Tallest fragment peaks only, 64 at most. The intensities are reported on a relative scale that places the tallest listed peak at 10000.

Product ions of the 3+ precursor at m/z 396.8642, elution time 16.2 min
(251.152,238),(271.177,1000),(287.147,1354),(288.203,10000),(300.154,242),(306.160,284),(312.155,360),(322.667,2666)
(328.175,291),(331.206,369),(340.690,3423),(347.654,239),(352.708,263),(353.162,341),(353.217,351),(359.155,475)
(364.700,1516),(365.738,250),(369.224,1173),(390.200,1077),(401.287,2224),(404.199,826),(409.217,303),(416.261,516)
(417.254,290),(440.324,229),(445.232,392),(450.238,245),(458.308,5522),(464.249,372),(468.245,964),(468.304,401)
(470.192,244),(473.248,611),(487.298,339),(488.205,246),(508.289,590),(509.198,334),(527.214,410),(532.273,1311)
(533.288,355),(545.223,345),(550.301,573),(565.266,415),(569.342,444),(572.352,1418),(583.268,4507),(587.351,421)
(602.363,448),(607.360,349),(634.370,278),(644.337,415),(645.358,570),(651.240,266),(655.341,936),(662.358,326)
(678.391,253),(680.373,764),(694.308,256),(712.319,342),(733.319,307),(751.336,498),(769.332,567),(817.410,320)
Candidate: unassigned
Precursor neutral mass: 1187.571 Da

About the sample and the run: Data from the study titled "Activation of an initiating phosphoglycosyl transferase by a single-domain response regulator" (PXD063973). The material is from Myxococcus xanthus DK 1622. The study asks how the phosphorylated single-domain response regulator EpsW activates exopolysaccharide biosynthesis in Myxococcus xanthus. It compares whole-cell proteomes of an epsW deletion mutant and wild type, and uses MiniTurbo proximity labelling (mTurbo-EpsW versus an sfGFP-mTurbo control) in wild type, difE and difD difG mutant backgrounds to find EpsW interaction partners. Conditions of this sample: strain: DK1622 background; material: cells. Enzymatic digestion was performed using trypsin. Fragment spectra were generated by HCD and measured on Orbitrap Exploris 480.